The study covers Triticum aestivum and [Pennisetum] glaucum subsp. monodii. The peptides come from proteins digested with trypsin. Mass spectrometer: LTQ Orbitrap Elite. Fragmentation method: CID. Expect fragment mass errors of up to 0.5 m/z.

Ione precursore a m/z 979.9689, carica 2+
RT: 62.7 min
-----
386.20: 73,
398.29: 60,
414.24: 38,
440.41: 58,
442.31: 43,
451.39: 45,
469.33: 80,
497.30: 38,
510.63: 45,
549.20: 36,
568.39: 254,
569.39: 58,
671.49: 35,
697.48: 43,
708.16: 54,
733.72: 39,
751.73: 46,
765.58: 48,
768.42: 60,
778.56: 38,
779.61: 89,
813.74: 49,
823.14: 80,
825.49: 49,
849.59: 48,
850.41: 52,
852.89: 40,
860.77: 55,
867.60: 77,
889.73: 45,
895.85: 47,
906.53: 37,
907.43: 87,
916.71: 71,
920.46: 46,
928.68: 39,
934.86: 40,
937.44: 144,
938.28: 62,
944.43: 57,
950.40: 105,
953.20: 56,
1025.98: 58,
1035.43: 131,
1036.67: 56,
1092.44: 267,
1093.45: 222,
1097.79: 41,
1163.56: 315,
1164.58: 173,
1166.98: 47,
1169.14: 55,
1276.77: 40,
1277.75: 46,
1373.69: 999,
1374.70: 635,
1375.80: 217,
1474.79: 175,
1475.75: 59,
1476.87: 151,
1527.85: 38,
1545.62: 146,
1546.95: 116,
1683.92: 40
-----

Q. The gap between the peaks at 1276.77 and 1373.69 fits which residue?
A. The residue mass of proline (P) is 97.05, which matches the gap of 96.92.

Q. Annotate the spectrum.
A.
| m/z | ion |
|---|---|
| 386.20 | a5 |
| 414.24 | b5 |
| 549.20 | y5 |
| 568.39 | b7-H2O |
| 778.56 | b9-H2O |
| 823.14 | y18++ |
| 849.59 | b10-H2O |
| 850.41 | y8 |
| 867.60 | b10 |
| 906.53 | b11-H2O |
| 907.43 | y9 |
| 1035.43 | y11 |
| 1092.44 | y12 |
| 1093.45 | y12 isotope |
| 1163.56 | y13 |
| 1164.58 | y13 isotope |
| 1276.77 | y14 |
| 1277.75 | b16-H2O |
| 1373.69 | y15 |
| 1374.70 | y15 isotope |
| 1474.79 | y16 |
| 1475.75 | y16 isotope |
| 1527.85 | y17-H2O |
| 1545.62 | y17 |
| 1683.92 | b20 |

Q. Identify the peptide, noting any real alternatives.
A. {"VSGAVATPIAGAGGGEDGSEEK": "confident"}

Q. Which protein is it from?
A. Uncharacterized protein (LOC123159576, A0A3B6SBS4, Triticum aestivum), residues 108 to 129; it is shared, with other genes numbering 1.